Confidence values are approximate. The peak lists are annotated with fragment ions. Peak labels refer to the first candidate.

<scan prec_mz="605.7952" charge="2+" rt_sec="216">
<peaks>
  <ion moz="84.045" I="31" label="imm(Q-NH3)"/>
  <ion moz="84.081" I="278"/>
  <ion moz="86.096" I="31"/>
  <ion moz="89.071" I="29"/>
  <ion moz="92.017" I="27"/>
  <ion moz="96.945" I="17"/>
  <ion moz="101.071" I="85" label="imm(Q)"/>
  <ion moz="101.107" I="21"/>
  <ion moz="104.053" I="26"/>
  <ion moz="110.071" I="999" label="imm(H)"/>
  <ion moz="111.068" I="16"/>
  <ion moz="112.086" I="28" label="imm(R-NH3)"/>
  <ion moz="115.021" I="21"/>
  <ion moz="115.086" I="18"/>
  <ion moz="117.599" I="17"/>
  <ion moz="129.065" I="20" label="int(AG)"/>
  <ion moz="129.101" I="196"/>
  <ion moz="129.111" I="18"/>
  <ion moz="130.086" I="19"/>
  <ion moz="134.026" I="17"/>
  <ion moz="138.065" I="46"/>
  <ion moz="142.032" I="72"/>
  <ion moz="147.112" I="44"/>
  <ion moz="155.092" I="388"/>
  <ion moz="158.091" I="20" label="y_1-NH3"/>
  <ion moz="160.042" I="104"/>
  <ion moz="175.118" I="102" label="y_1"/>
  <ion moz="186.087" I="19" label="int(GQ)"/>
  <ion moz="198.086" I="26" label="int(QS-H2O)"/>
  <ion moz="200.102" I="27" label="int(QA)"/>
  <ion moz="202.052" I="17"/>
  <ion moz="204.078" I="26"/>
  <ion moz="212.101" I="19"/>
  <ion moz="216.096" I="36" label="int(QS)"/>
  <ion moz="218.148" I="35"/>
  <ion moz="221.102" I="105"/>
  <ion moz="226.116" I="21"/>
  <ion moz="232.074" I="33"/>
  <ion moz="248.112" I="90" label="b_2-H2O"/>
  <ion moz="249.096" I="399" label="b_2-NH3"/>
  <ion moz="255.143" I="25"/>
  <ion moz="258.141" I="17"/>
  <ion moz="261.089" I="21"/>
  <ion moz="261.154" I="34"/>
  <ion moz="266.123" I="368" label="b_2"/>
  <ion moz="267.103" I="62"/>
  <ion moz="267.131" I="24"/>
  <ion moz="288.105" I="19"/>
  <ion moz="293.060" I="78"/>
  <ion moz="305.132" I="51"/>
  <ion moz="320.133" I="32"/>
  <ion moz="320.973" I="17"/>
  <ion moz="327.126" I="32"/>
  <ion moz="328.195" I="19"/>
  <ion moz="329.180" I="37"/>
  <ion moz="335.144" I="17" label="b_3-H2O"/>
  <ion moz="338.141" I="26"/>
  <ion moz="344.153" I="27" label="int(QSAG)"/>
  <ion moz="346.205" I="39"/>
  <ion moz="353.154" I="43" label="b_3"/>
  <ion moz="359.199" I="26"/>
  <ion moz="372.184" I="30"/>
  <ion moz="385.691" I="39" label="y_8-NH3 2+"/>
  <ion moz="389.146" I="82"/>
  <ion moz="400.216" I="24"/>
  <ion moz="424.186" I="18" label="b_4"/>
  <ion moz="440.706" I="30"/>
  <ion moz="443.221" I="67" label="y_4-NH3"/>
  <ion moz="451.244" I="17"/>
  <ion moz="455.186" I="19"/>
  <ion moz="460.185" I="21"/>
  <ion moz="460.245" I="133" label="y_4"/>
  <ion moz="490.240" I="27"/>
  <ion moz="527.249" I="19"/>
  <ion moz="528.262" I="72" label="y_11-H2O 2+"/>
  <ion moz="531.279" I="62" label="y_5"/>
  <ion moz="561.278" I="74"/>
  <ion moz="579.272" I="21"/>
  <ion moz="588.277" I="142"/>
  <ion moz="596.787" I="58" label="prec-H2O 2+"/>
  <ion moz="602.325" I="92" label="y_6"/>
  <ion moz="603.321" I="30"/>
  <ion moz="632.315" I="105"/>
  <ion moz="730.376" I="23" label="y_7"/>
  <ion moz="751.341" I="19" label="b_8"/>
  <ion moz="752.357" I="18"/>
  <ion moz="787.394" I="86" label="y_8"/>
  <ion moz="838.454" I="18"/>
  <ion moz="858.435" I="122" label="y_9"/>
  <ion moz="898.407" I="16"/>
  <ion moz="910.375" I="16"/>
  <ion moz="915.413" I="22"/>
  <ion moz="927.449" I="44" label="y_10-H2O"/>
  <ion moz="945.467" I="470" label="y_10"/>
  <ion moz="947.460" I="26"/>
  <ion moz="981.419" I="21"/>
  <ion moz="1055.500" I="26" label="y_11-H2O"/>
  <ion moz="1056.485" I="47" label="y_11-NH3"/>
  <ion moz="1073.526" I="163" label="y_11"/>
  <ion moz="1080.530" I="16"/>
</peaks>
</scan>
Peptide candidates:
- HQSAGQAAPTSR (very strong)
Formula: C48H79N19O18
Theoretical neutral mass: 1209.5850 Da
Cleavages seen: 9 of 11
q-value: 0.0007
Species: Nitrospira moscoviensis
Order not shown by the fragments: P9-S11

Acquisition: The sample was sourced from Nitrospira moscoviensis. Sample conditions: run type: fraction series; strain: M-1; genome: NZ_CP011801.1; material: cells; medium: NOB mineral salts medium with nitrite; setting: membrane bioreactor, steady state; extract: soluble protein fraction, high pH reversed-phase fractionated; fraction: high pH fraction 1. For digestion, trypsin was used. Acquired on Q Exactive.